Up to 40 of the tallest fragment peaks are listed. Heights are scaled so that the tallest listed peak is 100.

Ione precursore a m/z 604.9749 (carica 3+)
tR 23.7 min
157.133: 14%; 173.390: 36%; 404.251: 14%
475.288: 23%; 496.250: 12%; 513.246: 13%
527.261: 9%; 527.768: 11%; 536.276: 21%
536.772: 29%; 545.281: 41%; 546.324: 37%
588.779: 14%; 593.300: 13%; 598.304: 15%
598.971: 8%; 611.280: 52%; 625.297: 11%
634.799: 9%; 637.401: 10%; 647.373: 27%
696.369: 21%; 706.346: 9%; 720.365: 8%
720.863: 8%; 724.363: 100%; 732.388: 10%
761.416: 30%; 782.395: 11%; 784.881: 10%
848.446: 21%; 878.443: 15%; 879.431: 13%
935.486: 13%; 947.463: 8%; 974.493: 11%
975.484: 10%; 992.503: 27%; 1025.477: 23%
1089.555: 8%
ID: ASTHVDIPGSSNTAAGSLK, very high, 99%
Mods: none
Intensity explained: 69%
Source protein: L,D-transpeptidase catalytic domain (FEAC_13390, A0A0D8FX41)
Position in protein: 171-189
Order not fixed by the main ion series: A1-V5, G16-K19
Fragment annotation: 404.25 y4; 475.29 y5; 496.25 b5; 536.28 y12-H2O 2+; 536.77 y12-NH3 2+; 545.28 y12 2+; 546.32 y6; 598.97 precursor-H2O 3+; 611.28 b6; 625.30 b13-H2O 2+; 647.37 y7; 696.37 a7; 724.36 b7; 761.42 y8; 848.45 y9; 878.44 b9; 935.49 y10; 947.46 b10-H2O; 974.49 y11-H2O; 975.48 y11-NH3; 992.50 y11; 1089.56 y12

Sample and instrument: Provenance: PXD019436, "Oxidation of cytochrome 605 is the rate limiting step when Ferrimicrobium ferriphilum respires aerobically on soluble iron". Origin (species): Ferrimicrobium acidiphilum DSM 19497. The sample was digested using trypsin. Setup: Orbitrap Fusion, HCD.